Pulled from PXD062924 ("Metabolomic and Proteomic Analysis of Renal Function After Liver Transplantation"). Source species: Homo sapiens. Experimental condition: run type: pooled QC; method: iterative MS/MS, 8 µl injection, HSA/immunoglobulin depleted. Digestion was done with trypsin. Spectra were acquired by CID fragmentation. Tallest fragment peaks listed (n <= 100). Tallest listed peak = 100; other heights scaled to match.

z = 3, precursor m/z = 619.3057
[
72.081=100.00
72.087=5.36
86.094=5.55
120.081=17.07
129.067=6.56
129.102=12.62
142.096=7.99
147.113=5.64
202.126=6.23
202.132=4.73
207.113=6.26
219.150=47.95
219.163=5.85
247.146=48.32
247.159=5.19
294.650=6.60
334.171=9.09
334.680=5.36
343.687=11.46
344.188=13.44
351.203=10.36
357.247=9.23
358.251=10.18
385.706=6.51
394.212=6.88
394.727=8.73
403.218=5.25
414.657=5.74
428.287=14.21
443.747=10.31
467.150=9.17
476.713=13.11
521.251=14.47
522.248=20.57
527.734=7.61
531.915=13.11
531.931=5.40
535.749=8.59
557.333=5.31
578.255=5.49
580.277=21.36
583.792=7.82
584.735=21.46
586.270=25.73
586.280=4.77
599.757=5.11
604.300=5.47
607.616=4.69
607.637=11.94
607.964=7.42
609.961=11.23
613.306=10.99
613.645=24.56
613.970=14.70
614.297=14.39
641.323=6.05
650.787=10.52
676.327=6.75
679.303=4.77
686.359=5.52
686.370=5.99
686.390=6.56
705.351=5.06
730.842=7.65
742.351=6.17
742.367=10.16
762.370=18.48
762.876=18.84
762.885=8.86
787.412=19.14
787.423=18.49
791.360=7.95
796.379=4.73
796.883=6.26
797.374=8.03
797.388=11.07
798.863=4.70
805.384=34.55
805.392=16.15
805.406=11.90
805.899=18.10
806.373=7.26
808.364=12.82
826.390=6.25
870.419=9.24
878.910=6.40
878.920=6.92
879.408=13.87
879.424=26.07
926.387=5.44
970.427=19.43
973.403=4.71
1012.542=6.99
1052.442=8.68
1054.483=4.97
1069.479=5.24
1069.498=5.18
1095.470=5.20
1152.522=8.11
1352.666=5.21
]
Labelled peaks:
y1 147.11
y3 357.25
y4 428.29
y5 557.33
y6 686.37
y6++ 343.69
y7 787.42
y7++ 394.21
y8++ 443.75
y13++ 676.33
y16++ 805.38
y17++ 878.92
y17+++ 586.28
b2 247.15
b3 334.17
b10 970.43
b11 1069.50
y1-H2O 129.10
y6-H2O++ 334.68
y7-NH3++ 385.71
y10-H2O 1012.54
y16-H2O++ 796.38
y16-NH3++ 796.88
y17-NH3++ 870.42
b8-H2O 808.36
b12-H2O 1152.52
a2 219.15
precursor-H2O+++ 613.31
Imm-V 72.08
Imm-L/I 86.09
Imm-F 120.08
y16-NH3++ 13C 797.39
Ranked matches:
1. VFSNGADLSGVTEEAPLK with a sodium ion in place of a proton (+21.982 Da); the site is not settled: 0.90
Protein: Alpha-1-antitrypsin (SERPINA1, P01009)
Taxon: Homo sapiens
Precursor neutral mass: 1854.895 Da